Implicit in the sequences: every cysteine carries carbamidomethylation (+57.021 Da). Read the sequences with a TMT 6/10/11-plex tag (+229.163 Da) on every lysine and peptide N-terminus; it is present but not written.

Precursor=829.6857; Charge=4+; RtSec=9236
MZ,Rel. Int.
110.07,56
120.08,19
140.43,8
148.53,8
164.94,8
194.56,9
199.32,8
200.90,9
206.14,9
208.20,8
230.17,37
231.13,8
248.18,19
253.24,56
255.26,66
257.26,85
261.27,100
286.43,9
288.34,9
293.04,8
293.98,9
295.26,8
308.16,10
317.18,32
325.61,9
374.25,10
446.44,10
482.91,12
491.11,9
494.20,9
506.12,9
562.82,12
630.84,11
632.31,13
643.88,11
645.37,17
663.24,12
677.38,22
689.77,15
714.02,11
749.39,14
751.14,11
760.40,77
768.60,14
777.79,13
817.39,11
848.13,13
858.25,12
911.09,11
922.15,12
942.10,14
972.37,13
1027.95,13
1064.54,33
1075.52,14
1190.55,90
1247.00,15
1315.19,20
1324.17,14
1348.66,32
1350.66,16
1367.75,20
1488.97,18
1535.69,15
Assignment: SLTNDWEDHLAVKHFSVEGQLEFR, probability 90%
Elemental formula: C144[13C]8H229N37[15N]2O44
Monoisotopic mass: 3314.7090 Da
Error: +1.4 ppm
Intensity explained: 30%
Observed mass: 3314.714 Da
Residues whose order the peaks leave open: S1-N4, W6-E7, H9-K13, H14-F15, S16-E18, G19-R24
Ion assignments:
mz,ion
749.39,y6
1064.54,y9
1348.66,y11
645.37,b4
760.40,b5
1075.52,b7
1190.55,b8
110.07,immonium H
120.08,immonium F
230.17,tag ion

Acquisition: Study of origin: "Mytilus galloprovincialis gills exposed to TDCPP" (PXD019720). The origin of the sample is Mytilus galloprovincialis. Experimental condition: run type: fraction series; material: gills; mixed conditions: control, solvent control (acetone) and TDCPP 10 µg/L at 7 and 28 days; extract: high pH reversed-phase peptide fraction; fraction: fraction 8. The sample was digested using trypsin. Instrument for these spectra: LTQ Orbitrap Elite.